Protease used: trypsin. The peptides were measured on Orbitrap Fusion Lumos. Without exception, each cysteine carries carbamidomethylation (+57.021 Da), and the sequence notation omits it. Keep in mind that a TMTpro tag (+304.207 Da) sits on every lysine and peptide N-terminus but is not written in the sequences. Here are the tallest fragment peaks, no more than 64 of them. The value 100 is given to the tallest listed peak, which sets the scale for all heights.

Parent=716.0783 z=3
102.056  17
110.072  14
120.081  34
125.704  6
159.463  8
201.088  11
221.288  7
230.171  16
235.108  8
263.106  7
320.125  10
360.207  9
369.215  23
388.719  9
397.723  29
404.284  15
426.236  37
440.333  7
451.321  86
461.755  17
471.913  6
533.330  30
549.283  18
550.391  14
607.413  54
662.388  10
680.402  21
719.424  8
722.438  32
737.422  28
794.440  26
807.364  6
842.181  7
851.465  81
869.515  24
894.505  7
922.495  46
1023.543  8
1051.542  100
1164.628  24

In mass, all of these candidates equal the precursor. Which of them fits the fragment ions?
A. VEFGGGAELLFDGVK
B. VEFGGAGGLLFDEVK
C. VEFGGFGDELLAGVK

(A)
Matched b and y ions per candidate: 14 for A, 8 for B and 8 for C.

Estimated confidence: 99%
Peak annotations:
102.056	imm E
120.081	imm F
201.088	int(AE)
235.108	int(FD-CO)
263.106	int(FD)
320.125	int(FDG)
404.284	b1
451.321	y1
533.330	b2
550.391	y2
607.413	y3
662.388	b3-H2O
680.402	b3
722.438	y4
737.422	b4
794.440	b5
851.465	b6
869.515	y5
894.505	a7
922.495	b7
1023.543	a8
1051.542	b8
1164.628	b9